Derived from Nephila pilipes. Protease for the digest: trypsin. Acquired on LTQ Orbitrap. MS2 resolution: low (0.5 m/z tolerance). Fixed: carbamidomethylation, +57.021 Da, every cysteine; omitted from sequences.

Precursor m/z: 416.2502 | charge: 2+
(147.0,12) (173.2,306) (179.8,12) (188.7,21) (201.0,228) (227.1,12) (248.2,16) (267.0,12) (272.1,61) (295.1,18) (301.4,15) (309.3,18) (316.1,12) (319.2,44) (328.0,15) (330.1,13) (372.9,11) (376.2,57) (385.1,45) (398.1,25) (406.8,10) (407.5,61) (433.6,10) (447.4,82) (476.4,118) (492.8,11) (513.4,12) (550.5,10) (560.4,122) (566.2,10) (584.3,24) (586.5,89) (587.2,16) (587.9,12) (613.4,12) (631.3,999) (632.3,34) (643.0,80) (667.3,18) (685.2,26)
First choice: SLALQATK (99%)
Elemental formula: C36H66N10O12 | Error: -0.4 ppm | Intensity explained: 73% | Backbone bonds with an ion: 6 of 7 | Species: Nephila pilipes | Neutral mass: 830.486 Da
Fragment annotation:
  173.2 a2
  201.0 b2
  272.1 b3
  319.2 y3
  385.1 b4
  447.4 y4
  560.4 y5
  584.3 b6
  631.3 y6
  632.3 y6 iso1
  685.2 b7